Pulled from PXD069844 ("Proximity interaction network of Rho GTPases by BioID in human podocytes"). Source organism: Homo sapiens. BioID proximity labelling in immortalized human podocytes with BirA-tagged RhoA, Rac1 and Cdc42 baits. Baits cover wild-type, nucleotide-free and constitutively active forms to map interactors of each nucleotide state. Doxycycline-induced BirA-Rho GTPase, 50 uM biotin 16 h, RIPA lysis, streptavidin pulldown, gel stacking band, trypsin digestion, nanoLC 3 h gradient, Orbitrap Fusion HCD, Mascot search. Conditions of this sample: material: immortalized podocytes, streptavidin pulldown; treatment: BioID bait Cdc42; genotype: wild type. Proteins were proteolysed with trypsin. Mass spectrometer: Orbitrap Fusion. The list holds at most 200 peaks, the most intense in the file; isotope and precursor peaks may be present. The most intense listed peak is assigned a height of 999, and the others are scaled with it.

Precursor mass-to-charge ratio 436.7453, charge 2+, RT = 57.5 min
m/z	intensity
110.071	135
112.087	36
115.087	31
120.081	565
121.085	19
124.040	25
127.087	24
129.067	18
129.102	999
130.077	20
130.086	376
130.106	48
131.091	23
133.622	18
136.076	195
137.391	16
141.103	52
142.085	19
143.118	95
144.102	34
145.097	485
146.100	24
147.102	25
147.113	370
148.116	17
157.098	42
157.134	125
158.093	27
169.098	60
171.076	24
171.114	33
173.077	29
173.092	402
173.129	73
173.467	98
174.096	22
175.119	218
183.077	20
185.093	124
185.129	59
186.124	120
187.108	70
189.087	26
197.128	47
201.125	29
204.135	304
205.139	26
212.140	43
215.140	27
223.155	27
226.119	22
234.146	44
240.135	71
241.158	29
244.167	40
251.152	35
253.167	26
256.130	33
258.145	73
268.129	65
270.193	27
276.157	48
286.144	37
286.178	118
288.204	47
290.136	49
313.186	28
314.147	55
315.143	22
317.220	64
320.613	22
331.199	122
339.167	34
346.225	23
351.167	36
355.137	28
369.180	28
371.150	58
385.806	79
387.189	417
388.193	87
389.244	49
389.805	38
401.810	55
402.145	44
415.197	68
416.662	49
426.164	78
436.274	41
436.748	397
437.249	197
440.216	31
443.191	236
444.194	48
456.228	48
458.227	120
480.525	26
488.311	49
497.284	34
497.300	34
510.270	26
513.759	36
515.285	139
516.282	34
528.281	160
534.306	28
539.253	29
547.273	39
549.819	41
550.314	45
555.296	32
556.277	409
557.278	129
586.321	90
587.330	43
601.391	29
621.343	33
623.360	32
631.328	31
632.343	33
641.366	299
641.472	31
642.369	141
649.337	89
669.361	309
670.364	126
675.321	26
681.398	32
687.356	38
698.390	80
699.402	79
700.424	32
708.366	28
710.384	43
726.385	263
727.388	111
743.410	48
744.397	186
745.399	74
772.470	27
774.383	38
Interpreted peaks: 147.113 y1, 204.135 y2, 317.220 y3, 314.147 b2, 443.191 b3, 556.277 b4, 669.361 b5, 726.385 b6, 129.102 y1-18, 130.086 y1-17, 186.124 y2-18, 187.108 y2-17, 426.164 b3-17, 539.253 b4-17, 708.366 b6-18, 415.197 a3, 528.281 a4, 641.366 a5, 698.390 a6, 436.748 precursor(2+), 112.087 imm. R-17, 130.106 y1-18 isotope, 131.091 y1-17 isotope, 148.116 y1 isotope, 205.139 y2 isotope, 437.249 precursor(2+) isotope, 444.194 b3 isotope, 557.278 b4 isotope, 642.369 a5 isotope, 670.364 b5 isotope, 727.388 b6 isotope
Rank 1: (+27.99)-ERELLGK
Est. probability: 35%
Lower-ranked matches: anything else (65%)